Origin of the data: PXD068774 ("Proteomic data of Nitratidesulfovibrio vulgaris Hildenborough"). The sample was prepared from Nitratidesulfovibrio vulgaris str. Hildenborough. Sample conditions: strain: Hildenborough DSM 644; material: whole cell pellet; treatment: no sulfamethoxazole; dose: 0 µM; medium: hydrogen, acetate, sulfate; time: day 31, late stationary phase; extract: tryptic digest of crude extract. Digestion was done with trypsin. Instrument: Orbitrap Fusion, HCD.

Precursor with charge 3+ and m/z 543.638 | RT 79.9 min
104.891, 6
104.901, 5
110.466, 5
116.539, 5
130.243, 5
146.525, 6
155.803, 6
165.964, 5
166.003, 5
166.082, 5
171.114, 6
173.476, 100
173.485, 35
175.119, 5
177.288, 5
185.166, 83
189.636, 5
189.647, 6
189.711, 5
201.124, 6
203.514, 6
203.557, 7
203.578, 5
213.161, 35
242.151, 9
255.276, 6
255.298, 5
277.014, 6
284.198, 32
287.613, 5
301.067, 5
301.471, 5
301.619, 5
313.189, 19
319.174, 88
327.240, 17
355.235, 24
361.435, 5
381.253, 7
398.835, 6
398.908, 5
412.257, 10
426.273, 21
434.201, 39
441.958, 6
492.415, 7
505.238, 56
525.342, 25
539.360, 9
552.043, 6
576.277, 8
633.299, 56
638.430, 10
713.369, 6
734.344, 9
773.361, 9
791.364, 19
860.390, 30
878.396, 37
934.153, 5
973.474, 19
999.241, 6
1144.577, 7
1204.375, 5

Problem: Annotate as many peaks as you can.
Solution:
175.119 y(1)
319.174 y(3)
434.201 y(4)
505.238 y(5)
576.277 y(6)
633.299 y(7)
734.344 y(8)
791.364 y(9)
878.396 y(10)
213.161 b(2)
284.198 b(3)
355.235 b(4)
525.342 b(6)
638.430 b(7)
773.361 y(9)-H2O
860.390 y(10)-H2O
973.474 y(11)-H2O
185.166 a(2)
327.240 a(4)
171.114 internal-VA
201.124 internal-LS
242.151 internal-VAA
313.189 internal-AAIG

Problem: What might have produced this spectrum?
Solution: IVAAIGLLSGTGAAN(+0.98)SGR - 99%

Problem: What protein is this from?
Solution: Aldehyde:ferredoxin oxidoreductase, tungsten-containing (aor, Q72CV4), residues 52 to 69.